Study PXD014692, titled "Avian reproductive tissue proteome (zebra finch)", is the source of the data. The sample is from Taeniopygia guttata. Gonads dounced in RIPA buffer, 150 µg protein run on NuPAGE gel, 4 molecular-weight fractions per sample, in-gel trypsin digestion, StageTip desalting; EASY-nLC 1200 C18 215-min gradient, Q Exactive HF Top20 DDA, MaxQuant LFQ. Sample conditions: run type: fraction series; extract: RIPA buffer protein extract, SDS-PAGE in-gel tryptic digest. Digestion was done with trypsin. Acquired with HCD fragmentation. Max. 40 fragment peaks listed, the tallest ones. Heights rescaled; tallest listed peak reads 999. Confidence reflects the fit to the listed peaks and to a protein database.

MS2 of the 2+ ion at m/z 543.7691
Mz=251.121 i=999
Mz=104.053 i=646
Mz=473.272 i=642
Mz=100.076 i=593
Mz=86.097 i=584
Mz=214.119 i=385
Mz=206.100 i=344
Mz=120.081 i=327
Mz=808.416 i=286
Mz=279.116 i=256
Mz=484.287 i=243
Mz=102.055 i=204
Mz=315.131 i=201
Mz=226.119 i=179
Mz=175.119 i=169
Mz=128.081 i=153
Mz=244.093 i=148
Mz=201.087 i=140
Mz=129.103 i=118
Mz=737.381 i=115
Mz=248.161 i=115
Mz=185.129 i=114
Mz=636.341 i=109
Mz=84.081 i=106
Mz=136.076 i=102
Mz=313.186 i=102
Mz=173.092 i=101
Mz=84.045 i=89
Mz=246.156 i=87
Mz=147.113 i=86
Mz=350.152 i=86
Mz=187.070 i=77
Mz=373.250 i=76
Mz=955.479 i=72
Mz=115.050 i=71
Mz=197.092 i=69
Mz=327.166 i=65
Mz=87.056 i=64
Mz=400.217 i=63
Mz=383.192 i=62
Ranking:
* MFATYPQTK: 99%
Precursor error: +1.9 ppm
Explained intensity: 53%
Bonds covered: 7 of 8
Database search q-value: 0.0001
Order not shown by the fragments: P6-Q7
Fragment annotation:
Mz=251.121 i=999 assignment=a2
Mz=104.053 i=646 assignment=imm(M)
Mz=473.272 i=642 assignment=y4
Mz=100.076 i=593 assignment=none
Mz=86.097 i=584 assignment=none
Mz=214.119 i=385 assignment=none
Mz=206.100 i=344 assignment=none
Mz=120.081 i=327 assignment=imm(F)
Mz=808.416 i=286 assignment=y7
Mz=279.116 i=256 assignment=b2
Mz=484.287 i=243 assignment=none
Mz=102.055 i=204 assignment=none
Mz=315.131 i=201 assignment=none
Mz=226.119 i=179 assignment=PQ internal
Mz=175.119 i=169 assignment=none
Mz=128.081 i=153 assignment=none
Mz=244.093 i=148 assignment=none
Mz=201.087 i=140 assignment=none
Mz=129.103 i=118 assignment=y1-H2O
Mz=737.381 i=115 assignment=y6
Mz=248.161 i=115 assignment=y2
Mz=185.129 i=114 assignment=none
Mz=636.341 i=109 assignment=y5
Mz=84.081 i=106 assignment=imm(K-NH3)
Mz=136.076 i=102 assignment=imm(Y)
Mz=313.186 i=102 assignment=none
Mz=173.092 i=101 assignment=AT internal
Mz=84.045 i=89 assignment=imm(Q-NH3)
Mz=246.156 i=87 assignment=none
Mz=147.113 i=86 assignment=y1
Mz=350.152 i=86 assignment=b3
Mz=187.070 i=77 assignment=none
Mz=373.250 i=76 assignment=none
Mz=955.479 i=72 assignment=y8
Mz=115.050 i=71 assignment=none
Mz=197.092 i=69 assignment=none
Mz=327.166 i=65 assignment=PQT internal
Mz=87.056 i=64 assignment=none
Mz=400.217 i=63 assignment=none
Mz=383.192 i=62 assignment=none